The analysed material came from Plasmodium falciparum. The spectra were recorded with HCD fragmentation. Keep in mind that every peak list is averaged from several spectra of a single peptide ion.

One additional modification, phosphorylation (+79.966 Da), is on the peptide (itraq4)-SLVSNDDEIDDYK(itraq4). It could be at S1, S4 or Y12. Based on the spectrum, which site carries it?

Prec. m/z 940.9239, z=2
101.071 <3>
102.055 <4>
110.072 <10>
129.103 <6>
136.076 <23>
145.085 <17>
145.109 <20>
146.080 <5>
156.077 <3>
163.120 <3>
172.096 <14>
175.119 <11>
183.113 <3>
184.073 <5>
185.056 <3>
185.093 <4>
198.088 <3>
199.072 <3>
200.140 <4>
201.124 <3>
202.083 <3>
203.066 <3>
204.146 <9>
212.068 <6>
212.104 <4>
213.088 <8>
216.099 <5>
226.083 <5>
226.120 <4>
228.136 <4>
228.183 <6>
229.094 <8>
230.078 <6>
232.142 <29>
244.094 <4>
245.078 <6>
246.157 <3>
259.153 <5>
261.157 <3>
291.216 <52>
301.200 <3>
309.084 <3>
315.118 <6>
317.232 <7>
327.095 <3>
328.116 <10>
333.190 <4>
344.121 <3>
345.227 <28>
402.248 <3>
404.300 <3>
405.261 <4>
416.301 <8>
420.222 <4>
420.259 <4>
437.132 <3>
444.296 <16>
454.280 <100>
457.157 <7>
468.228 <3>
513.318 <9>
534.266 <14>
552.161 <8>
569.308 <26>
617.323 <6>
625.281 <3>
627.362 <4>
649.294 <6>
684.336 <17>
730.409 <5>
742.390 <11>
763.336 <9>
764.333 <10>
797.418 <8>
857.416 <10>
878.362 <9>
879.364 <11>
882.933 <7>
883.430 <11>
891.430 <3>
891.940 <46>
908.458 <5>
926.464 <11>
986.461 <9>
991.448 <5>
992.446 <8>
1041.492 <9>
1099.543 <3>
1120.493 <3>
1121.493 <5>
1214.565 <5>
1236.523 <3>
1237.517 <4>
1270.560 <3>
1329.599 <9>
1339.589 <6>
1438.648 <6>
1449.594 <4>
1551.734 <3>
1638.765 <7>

b1 at 232.142, b2 at 345.227 and b3 at 444.296 can be explained by S4 but not by S1. On the basis of y2 at 454.280, y3 at 569.308 and y4 at 684.336, the site that fits is S4, not Y12. So it is S4: (itraq4)-SLVS(ph)NDDEIDDYK(itraq4).

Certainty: 99%
Ion assignments: 102.055: E immonium; 136.076: Y immonium; 145.109: whole tag; 202.083: ND-28 internal; 204.146: a1; 230.078: ND internal; 232.142: b1; 245.078: DE internal; 291.216: y1; 317.232: a2; 345.227: b2; 416.301: a3; 444.296: b3; 454.280: y2; 513.318: b4-98; 569.308: y3; 627.362: b5-98; 684.336: y4; 742.390: b6-98; 797.418: y5; 857.416: b7-98; 891.940: p-98^2; 908.458: y6-18; 926.464: y6; 986.461: b8-98; 1041.492: y7; 1099.543: b9-98; 1214.565: b10-98; 1270.560: y9; 1329.599: b11-98; 1339.589: y10-98; 1438.648: y11-98; 1551.734: y12-98